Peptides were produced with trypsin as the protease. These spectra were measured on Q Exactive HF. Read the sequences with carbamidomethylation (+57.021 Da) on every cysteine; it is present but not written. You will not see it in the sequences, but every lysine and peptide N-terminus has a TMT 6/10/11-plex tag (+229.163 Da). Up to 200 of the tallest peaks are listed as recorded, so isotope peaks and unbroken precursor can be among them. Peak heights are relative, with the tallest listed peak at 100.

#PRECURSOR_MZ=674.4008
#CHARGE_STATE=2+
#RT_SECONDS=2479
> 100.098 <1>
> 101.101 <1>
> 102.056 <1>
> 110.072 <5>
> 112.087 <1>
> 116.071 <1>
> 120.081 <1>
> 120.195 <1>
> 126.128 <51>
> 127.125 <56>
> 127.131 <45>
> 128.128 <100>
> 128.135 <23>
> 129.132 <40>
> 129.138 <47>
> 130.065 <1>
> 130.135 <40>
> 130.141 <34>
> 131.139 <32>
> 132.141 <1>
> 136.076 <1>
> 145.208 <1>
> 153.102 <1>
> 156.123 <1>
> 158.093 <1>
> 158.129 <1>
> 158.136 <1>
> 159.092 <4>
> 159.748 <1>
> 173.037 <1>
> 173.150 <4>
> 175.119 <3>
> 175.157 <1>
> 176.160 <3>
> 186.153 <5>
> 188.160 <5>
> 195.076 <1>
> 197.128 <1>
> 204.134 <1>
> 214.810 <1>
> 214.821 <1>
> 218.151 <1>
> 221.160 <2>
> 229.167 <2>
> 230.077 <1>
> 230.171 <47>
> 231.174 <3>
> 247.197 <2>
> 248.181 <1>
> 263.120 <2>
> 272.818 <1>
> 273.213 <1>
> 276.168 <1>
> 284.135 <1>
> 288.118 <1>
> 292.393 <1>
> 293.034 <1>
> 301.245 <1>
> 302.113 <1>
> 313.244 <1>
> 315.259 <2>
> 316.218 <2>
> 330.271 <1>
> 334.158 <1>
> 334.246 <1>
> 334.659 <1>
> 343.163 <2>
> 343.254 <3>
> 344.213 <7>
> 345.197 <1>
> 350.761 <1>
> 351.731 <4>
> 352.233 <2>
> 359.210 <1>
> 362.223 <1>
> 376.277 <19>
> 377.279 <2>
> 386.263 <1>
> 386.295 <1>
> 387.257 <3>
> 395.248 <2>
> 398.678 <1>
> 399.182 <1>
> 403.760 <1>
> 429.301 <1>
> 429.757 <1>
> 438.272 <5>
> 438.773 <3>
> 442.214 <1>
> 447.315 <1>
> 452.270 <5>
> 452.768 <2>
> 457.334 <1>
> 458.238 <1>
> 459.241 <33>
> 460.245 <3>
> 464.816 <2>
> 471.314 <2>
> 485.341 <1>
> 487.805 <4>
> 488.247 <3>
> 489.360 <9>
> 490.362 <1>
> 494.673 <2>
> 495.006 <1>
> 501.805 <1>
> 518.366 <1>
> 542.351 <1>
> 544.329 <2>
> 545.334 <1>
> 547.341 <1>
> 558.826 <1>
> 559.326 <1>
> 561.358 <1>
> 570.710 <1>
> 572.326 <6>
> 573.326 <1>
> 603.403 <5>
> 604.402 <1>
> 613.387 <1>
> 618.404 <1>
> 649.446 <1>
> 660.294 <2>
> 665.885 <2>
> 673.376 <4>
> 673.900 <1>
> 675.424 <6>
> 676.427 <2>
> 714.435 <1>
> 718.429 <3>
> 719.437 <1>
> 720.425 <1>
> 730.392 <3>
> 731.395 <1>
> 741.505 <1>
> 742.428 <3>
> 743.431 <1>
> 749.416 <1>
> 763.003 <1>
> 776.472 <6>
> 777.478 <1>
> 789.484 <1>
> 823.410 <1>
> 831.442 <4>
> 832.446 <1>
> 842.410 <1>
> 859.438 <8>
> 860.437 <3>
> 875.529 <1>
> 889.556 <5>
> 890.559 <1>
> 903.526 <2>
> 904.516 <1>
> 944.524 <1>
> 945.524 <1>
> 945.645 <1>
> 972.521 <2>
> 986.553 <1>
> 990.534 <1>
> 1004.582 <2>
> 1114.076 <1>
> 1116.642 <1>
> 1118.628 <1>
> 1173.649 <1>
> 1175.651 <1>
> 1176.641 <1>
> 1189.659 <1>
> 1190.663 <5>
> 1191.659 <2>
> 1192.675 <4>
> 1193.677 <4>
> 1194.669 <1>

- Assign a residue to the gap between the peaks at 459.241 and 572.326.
  Spacing 113.085 -> leucine or isoleucine (L/I), residue mass 113.084.

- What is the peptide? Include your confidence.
  NDITGELK
Match confidence: very strong, 99%

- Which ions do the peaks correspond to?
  [(102.06, "E immonium"), (126.13, "reporter ion"), (127.13, "reporter ion"), (127.13, "reporter ion"), (128.13, "reporter ion"), (128.14, "reporter ion"), (129.13, "reporter ion"), (129.14, "reporter ion"), (130.14, "reporter ion"), (130.14, "reporter ion"), (131.14, "reporter ion"), (132.14, "reporter ion isotope"), (230.17, "whole tag"), (231.17, "whole tag isotope"), (288.12, "internal TGE"), (316.22, "a(1)"), (344.21, "b(1)"), (376.28, "y(1)"), (377.28, "y(1) isotope"), (442.21, "b(2)-NH3"), (459.24, "b(2)"), (460.25, "b(2) isotope"), (489.36, "y(2)"), (490.36, "y(2) isotope"), (544.33, "a(3)"), (545.33, "a(3) isotope"), (572.33, "b(3)"), (573.33, "b(3) isotope"), (618.40, "y(3)"), (665.89, "parent-NH3²⁺"), (730.39, "b(5)"), (731.40, "b(5) isotope"), (776.47, "y(5)"), (777.48, "y(5) isotope"), (831.44, "a(6)"), (832.45, "a(6) isotope"), (842.41, "b(6)-NH3"), (859.44, "b(6)"), (860.44, "b(6) isotope"), (889.56, "y(6)"), (890.56, "y(6) isotope"), (944.52, "a(7)"), (945.52, "a(7) isotope"), (972.52, "b(7)"), (1004.58, "y(7)")]